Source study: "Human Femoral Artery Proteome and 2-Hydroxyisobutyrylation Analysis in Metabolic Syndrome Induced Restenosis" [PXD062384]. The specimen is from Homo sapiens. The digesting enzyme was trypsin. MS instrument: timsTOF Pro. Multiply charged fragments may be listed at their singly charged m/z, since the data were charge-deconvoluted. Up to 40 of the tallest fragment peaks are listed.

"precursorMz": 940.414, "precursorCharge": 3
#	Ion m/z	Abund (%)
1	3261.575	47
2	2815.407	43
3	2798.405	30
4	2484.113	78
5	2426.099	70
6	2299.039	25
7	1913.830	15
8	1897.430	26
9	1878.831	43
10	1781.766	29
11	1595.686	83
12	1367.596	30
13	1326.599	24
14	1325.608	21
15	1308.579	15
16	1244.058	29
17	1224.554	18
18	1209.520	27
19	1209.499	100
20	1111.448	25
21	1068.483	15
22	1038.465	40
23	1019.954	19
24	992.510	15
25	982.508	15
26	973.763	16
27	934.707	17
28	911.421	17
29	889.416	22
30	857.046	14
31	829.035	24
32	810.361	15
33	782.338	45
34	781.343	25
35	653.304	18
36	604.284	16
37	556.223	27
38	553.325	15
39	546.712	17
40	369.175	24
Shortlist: {"C[+57.0215]FDHAAGTSYVVGETWEKPYQGWM": 0.90}
Modifications: carbamidomethylation on C1
Chemical formula: C128H175N31O38S2
Monoisotopic mass: 2818.2156 Da
Matched intensity: 43%
Backbone bonds with an ion: 9 of 23
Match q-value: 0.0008
From protein: Fibronectin (FN1, P02751)
Measured neutral mass: 2818.220 Da
Peptide ends: one end was not made by the enzyme
Order not fixed by the main ion series: C1-V11, G13-E14, E17-K18, Q21-G22, W23-M24
Matched peaks: 781.34 = y6; 1038.47 = y8; 1224.55 = y9; 1325.61 = y10; 1209.50 = b11; 1308.58 = b12; 1595.69 = b15; 1781.77 = b16; 1019.95 = b18^2+; 1068.48 = b19^2+; 2299.04 = b20; 2484.11 = b22; 546.71 = b10-H2O^2+; 1326.60 = b23-H2O^2+